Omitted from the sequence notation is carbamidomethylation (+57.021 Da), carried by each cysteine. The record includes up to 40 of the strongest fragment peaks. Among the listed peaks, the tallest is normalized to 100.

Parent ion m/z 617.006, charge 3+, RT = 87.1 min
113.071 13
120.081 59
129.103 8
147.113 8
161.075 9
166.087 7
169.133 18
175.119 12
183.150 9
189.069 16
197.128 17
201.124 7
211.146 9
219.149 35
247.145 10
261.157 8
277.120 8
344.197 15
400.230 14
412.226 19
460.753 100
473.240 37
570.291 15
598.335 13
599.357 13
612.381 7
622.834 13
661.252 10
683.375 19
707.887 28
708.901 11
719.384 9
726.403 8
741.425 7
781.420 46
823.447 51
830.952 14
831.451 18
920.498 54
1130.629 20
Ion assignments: y7++ at 460.753 | Imm-F at 120.081 | y7 at 920.498 | y6 at 823.447 | int PVFE at 473.240 | a2 at 219.149 | y9 at 1130.629 | y6++ at 412.226 | int PVFEPL at 683.375 | int VP-CO at 169.133 | int VP at 197.128 | int PVFEP at 570.291 | b3 at 344.197 | y4 at 598.335 | y1 at 175.119 | b2 at 247.145 | int PL-CO at 183.150 | int PL at 211.146 | int FE at 277.120
Proposed peptides:
* FVPVFEPLPPQYFIR | 0.99
PTMs: none | Formula: C94H133N19O20 | Share of listed intensity explained: 66% | Bond coverage: 7 of 14 | From protein: U5 small nuclear ribonucleoprotein 200 kDa helicase (Snrnp200, F1LNJ2) | Location: 1258-1272 | Organism: Rattus norvegicus | Specificity: one end was not made by the enzyme

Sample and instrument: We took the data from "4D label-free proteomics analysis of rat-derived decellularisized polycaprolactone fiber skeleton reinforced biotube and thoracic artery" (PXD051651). Sampled organism(s): Rattus norvegicus. The study profiles the proteins in two decellularized rat-derived scaffolds to judge their capacity to induce vascular regeneration as vascular grafts. It compares a decellularized polycaprolactone fiber skeleton reinforced biotube with decellularized thoracic artery using label-free proteomics. Conditions of this sample: material: decellularized polycaprolactone fiber reinforced biotube. The proteins underwent trypsin digestion. Acquisition: HCD on Orbitrap Fusion.